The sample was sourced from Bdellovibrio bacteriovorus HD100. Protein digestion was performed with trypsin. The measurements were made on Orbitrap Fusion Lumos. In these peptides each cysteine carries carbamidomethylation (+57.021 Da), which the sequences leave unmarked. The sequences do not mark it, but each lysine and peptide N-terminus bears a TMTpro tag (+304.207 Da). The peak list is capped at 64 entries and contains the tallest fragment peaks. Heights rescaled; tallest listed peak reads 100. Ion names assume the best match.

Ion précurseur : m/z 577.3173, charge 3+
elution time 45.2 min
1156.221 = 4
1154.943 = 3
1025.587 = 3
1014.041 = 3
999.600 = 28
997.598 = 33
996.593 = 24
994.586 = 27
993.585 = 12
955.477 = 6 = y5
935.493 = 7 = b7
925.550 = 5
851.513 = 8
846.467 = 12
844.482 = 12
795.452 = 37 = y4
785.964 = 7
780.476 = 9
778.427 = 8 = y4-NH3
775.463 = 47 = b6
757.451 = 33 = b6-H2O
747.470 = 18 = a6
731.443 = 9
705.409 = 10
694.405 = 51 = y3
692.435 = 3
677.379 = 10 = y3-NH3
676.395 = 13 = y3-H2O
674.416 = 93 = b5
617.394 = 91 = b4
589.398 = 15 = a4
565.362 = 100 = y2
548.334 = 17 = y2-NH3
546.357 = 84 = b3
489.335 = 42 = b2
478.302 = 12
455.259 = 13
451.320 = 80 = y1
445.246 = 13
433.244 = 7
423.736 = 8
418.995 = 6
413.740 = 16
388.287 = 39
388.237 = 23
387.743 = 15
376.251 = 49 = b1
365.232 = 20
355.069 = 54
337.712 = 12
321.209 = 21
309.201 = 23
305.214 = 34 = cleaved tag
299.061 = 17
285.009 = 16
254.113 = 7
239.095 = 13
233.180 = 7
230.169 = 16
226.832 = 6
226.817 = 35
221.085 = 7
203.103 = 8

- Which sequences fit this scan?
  {"ALGAGTCTENK": "near certain"}

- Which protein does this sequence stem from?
  Uncharacterized protein (Bd2738, Q6MJN4), residues 465 to 475.

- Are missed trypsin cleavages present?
  No.

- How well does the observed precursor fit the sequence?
  From the calculated m/z, 577.3181, an error of -1.4 ppm follows.

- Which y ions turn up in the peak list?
  y1, y2, y3, y4 and y5.